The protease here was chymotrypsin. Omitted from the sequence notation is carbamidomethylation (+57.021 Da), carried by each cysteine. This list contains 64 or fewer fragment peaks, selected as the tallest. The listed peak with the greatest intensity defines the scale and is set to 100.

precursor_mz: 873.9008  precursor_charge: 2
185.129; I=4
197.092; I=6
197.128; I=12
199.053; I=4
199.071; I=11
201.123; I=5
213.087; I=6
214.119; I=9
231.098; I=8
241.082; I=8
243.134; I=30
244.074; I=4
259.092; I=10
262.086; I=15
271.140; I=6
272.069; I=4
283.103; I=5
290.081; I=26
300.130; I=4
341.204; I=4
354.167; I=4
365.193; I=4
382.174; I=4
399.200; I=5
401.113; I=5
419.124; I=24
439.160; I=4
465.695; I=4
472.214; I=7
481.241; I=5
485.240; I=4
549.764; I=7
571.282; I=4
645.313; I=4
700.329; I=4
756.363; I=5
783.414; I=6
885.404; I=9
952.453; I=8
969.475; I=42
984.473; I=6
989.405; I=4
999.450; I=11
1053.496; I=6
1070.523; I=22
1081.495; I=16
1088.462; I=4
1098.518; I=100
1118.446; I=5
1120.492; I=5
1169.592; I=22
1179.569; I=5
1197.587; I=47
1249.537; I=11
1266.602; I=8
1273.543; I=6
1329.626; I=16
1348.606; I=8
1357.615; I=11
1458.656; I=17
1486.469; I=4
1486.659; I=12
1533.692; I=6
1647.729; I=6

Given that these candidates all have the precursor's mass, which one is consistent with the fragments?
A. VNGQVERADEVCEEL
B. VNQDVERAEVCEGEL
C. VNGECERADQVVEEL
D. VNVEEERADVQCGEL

A, peptide VNGQVERADEVCEEL.

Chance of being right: 0.99
Fragment ions:
b_2-NH3	197.09
b_2	214.12
int EE-CO	231.10
int EE-H2O	241.08
y_2-H2O	243.13
int EE	259.09
int CE-CO	262.09
b_3	271.14
int CE-H2O	272.07
int CE	290.08
int NGQ	300.13
b_4-NH3	382.17
b_4	399.20
int CEE-H2O	401.11
int CEE	419.12
int ERAD	472.21
b_5-NH3	481.24
b_9++	485.24
b_10++	549.76
b_7	783.41
b_9-NH3	952.45
b_9	969.48
a_10	1070.52
b_10-NH3	1081.50
b_10	1098.52
y_9	1120.49
a_11	1169.59
b_11-H2O	1179.57
b_11	1197.59
y_10	1249.54
a_12	1329.63
y_11	1348.61
b_12	1357.62
y_12-H2O	1458.66
b_13	1486.66
y_13	1533.69
y_14	1647.73